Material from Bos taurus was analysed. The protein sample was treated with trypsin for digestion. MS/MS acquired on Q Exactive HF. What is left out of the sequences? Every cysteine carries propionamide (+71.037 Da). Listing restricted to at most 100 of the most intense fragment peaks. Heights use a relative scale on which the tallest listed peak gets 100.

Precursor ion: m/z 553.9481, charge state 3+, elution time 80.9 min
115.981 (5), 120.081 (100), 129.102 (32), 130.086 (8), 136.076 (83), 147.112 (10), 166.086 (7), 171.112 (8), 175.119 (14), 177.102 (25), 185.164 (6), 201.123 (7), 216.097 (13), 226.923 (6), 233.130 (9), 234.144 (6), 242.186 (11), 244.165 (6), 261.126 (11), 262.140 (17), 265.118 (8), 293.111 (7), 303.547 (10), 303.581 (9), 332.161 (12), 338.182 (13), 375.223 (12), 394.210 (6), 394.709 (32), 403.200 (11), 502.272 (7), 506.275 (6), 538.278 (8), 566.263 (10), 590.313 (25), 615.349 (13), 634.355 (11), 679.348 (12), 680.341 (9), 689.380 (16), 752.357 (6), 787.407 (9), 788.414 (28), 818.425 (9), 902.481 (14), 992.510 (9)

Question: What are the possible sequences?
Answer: M(ox)LAAYLYEVSQLKD 99%

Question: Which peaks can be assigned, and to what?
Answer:
262.140 y2
375.223 y3
590.313 y5
689.380 y6
818.425 y7
261.126 b2
332.161 b3
403.200 b4
566.263 b5
679.348 b6
615.349 b6-CH4SO
233.130 a2
136.076 Y immonium

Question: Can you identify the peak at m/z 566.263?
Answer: m/z 566.263 is labelled b5, which refers to the first 5 residues (MLAAY), charge 1+.

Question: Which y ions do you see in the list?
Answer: y2, y3, y5, y6 and y7.

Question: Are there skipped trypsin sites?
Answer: Yes; the enzyme missed 1, after K13.

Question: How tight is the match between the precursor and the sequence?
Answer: The calculated m/z comes out at 553.9481, for an error of -0.1 ppm.